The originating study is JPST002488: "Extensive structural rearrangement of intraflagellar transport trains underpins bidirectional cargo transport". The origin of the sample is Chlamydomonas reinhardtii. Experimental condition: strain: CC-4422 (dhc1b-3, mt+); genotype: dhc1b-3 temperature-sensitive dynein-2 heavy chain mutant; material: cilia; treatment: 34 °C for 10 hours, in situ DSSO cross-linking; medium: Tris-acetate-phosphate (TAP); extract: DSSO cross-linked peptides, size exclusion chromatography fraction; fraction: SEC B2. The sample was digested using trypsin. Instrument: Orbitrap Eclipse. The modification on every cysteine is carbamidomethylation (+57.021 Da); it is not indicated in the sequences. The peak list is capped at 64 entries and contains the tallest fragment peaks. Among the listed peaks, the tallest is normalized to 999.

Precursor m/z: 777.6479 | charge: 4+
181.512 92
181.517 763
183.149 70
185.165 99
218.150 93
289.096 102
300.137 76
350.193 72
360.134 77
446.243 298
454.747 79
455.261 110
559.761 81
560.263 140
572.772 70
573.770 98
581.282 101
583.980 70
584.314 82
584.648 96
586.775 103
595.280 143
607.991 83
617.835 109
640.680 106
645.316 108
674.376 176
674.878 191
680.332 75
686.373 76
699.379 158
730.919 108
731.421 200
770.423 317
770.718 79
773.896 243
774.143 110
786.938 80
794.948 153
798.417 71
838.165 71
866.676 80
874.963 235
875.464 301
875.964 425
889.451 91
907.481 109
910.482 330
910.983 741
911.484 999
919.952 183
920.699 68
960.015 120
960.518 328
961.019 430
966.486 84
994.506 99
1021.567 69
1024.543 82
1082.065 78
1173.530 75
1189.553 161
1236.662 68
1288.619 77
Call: LTKVEDTCNGAVACQLLDVLHPGAVPMAK
Certainty: 90%
Modified residues: only the fixed ones
Molecular formula: C133H223N37O42S3
Calculated mass: 3106.5613 Da
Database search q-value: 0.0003
Taxon: Chlamydomonas reinhardtii
Precursor neutral mass: 3106.562 Da
Order taken from the database: L1-D6, T7-G10, D18-L20, P22-V25, P26-M27, A28-K29
Peak assignments:
218.15: y2
300.14: internal-PMA
360.13: internal-ACQ
446.24: y4
559.76: b10^2+
595.28: b11^2+
617.84: y12^2+
674.38: y13^2+
674.88: y13^2+ isotope
680.33: b13^2+
686.37: b6
730.92: y14^2+
770.42: y8
794.95: y15^2+
874.96: y16^2+
875.46: y16^2+ isotope
875.96: y16^2+ 2nd isotope
907.48: y9
910.48: y17^2+
960.02: y18^2+
1189.55: b11
1288.62: b12